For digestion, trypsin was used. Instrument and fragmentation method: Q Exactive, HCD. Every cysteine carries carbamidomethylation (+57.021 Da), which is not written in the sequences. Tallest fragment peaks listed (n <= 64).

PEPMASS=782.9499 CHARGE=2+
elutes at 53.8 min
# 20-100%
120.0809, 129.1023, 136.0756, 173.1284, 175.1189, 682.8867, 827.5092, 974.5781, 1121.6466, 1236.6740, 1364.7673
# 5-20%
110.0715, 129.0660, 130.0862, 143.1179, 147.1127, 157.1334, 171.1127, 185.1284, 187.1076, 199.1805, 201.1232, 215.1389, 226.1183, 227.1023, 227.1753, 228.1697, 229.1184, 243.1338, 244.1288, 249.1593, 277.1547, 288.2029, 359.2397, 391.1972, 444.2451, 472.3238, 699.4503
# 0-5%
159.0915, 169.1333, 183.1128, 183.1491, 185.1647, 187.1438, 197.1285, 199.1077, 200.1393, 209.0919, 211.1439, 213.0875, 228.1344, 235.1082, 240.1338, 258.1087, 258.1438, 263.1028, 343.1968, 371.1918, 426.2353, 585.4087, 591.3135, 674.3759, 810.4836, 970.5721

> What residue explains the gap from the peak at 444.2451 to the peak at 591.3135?
Gap 147.0684: phenylalanine (F), residue mass 147.0684.

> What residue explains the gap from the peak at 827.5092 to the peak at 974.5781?
Peak-to-peak difference 147.0689; matches phenylalanine (F), residue mass 147.0684.

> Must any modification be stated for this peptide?
No modification to report.

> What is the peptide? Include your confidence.
TVKDFFQNLLALR
Certainty: 0.99

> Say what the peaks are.
m/z 175.1189: y1+
m/z 288.2029: y2+
m/z 359.2397: y3+
m/z 472.3238: y4+
m/z 585.4087: y5+
m/z 699.4503: y6+
m/z 827.5092: y7+
m/z 974.5781: y8+
m/z 1121.6466: y9+
m/z 1236.6740: y10+
m/z 1364.7673: y11+
m/z 682.8867: y11++
m/z 201.1232: b2+
m/z 444.2451: b4+
m/z 591.3135: b5+
m/z 810.4836: y7-NH3+
m/z 674.3759: y11-NH3++
m/z 183.1128: b2-H2O+
m/z 426.2353: b4-H2O+
m/z 173.1284: a2+
m/z 157.1334: int(LA-CO)
m/z 185.1284: int(LA)
m/z 199.1805: int(LL-CO)
m/z 200.1393: int(NL-CO)
m/z 227.1753: int(LL)
m/z 228.1344: int(NL)
m/z 228.1697: int(VK)
m/z 235.1082: int(DF-CO)
m/z 244.1288: int(KD)
m/z 263.1028: int(DF)
m/z 343.1968: int(VKD)
m/z 391.1972: int(KDF)
m/z 120.0809: immonium F

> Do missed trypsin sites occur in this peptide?
1, namely after K3.

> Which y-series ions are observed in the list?
y1, y2, y3, y4, y5, y6, y7, y8, y9, y10 and y11.

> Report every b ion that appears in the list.
b2, b4 and b5.